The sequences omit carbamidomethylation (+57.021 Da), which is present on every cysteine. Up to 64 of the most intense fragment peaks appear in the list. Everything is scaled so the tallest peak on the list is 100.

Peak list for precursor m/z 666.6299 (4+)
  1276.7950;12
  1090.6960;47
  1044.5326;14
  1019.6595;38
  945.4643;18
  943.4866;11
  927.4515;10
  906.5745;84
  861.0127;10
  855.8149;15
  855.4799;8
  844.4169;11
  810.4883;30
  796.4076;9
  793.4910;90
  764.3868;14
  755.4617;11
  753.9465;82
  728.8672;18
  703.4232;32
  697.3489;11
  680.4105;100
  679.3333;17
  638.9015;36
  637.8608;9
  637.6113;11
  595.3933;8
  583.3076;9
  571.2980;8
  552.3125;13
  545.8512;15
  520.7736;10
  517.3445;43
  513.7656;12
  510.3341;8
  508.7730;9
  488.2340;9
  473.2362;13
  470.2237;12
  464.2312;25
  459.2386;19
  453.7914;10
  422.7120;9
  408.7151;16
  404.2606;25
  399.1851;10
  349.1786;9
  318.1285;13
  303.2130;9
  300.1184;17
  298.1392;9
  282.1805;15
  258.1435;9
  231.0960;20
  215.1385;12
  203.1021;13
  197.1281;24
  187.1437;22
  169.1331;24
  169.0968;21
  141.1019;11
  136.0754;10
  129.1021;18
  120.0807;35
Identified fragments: 303.2130 -> y2 +RK; 404.2606 -> y3 +T; 517.3445 -> y4 +L; 680.4105 -> y5 +Y; 793.4910 -> y6 +L; 906.5745 -> y7 +L; 453.7914 -> y7^2+; 1019.6595 -> y8 +I; 510.3341 -> y8^2+; 1090.6960 -> y9 +A; 545.8512 -> y9^2+; 1276.7950 -> y11 +SV; 638.9015 -> y11^2+; 703.4232 -> y12^2+ +E; 753.9465 -> y13^2+ +T; 810.4883 -> y14^2+ +L; 861.0127 -> y15^2+ +T; 855.4799 -> y23^3+; 197.1281 -> b2 +VP; 943.4866 -> b9; 1044.5326 -> b10 +T; 129.1021 -> y1-H2O; 513.7656 -> b10-H2O^2+; 728.8672 -> b14-H2O^2+; 169.1331 -> a2; 141.1019 -> int(PA-CO); 169.0968 -> int(PA); 187.1437 -> int(TL-CO); 203.1021 -> int(TE-CO); 215.1385 -> int(TL); 231.0960 -> int(TE); 258.1435 -> int(SVA); 282.1805 -> int(PAL); 300.1184 -> int(TES-H2O); 318.1285 -> int(TES); 120.0807 -> Imm-F; 136.0754 -> Imm-Y; 855.8149 -> y23^3+ iso1
Best candidate: VPALKDGDFTLTESVAILLYLTRK - 99%
Mods: none
Molecular formula: C123H203N29O36
Precursor error: -1.5 ppm
Matched intensity: 77%
Backbone bonds with an ion: 15 of 23

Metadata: The sample was taken from Homo sapiens. Proteins were proteolysed with trypsin. Ions fragmented via HCD.